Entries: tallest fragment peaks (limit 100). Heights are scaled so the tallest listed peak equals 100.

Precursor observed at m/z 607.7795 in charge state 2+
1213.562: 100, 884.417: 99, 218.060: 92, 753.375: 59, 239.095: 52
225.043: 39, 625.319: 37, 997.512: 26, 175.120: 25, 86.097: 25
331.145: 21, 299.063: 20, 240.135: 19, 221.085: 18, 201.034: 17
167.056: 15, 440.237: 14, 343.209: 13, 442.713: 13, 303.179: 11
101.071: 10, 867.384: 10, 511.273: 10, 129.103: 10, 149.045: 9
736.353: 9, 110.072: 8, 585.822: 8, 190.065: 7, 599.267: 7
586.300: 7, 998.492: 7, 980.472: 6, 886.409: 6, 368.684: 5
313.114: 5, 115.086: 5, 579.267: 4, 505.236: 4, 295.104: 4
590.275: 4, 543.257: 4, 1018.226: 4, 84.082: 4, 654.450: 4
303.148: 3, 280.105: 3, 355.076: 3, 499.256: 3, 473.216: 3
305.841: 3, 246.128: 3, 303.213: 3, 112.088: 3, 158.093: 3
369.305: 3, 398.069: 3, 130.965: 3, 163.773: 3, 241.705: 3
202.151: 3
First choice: GC[Carbamidomethyl]IMQNAHQR
Confidence: 99%
Chemical formula: C47H79N19O15S2 | Precursor mass error: +0.0 ppm | Intensity explained: 55% | Bond coverage: 9 of 9 | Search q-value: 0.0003 | Observed mass: 1213.544 Da
Matched peaks:
mz,ion
86.097,L/I immonium
101.071,Q immonium
110.072,H immonium
112.088,R-17 immonium
158.093,y1-17
175.120,y1
190.065,a2
218.060,b2
303.148,a3
303.179,y2
331.145,b3
440.237,y3
442.713,y7^2
499.256,y8^2
511.273,y4
579.267,y9^2
599.267,precursor-17^2
625.319,y5
736.353,y6-17
753.375,y6
867.384,y7-17
884.417,y7
980.472,y8-17
997.512,y8

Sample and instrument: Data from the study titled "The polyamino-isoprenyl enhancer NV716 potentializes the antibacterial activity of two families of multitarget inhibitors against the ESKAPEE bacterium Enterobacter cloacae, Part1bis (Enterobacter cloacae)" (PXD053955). Species sampled: Enterobacter cloacae. Conditions of this sample: strain: ATCC 23355; material: cell lysate; extract: streptavidin enrichment of click-labelled proteins. Enzyme used for proteolysis: trypsin. Instrument for these spectra: Q Exactive Plus. Fragment m/z values are singly charged equivalents where a charge could be assigned, and as recorded otherwise.